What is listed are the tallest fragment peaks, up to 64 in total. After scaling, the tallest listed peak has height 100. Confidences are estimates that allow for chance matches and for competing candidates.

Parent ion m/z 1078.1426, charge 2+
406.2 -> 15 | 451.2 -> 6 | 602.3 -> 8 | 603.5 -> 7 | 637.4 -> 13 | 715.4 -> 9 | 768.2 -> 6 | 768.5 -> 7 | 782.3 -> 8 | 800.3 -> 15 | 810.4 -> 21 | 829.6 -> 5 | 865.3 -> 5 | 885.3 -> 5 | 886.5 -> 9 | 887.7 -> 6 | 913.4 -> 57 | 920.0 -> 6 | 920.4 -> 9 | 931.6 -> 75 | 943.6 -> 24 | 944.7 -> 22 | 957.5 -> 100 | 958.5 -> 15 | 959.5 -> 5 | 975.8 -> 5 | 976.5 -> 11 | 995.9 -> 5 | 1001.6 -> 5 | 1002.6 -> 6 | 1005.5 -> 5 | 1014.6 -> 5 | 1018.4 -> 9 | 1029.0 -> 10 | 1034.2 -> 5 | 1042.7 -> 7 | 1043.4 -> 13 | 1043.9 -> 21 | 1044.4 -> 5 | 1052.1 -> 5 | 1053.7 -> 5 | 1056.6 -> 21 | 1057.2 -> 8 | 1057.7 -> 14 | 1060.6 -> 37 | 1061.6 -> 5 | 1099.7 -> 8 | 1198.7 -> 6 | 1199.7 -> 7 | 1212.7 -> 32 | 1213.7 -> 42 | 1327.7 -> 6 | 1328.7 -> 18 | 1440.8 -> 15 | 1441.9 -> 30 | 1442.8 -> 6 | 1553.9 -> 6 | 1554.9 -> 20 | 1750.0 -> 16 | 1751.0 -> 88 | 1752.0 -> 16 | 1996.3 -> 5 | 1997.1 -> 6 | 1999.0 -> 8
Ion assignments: {"y9": 886.5, "y10": 957.5, "y11": 1056.6, "y13": 1212.7, "y14": 1327.7, "y15": 1440.8, "y16": 1553.9, "y18": 1750.0, "b1": 406.2, "b3": 602.3, "b4": 715.4, "b6": 943.6, "b8": 1099.7, "b9": 1198.7, "y16-H2O(2+)": 768.5, "b5-H2O": 810.4, "y9 isotope": 887.7, "y10 isotope": 958.5}
Putative peptide: [TMTpro]-TPVILDGVVASAAALVAQR - strong
Modified residues: a TMTpro tag on the N-terminus | Elemental formula: C90[13C]7H168N24[15N]2O28 | Calculated monoisotopic mass: 2154.2697 Da | Error: +0.4 ppm | Bond coverage: 8 of 18 | Observed mass: 2154.271 Da | Residues whose order the peaks leave open: P2-V3, G7-V8, S11-R19

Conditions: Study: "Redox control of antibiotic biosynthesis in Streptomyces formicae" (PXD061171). Sample organism: Streptomyces formicae. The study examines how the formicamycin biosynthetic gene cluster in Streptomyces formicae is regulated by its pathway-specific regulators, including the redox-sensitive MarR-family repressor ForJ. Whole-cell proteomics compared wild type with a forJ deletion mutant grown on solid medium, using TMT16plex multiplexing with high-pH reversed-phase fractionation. Recorded for this sample: material: whole-cell biomass; medium: SFM agar; time: 5 days growth. Digestion enzyme: trypsin. Instrument = Orbitrap Eclipse; fragmentation = CID. The fragment scans are low resolution (about ±0.5 m/z).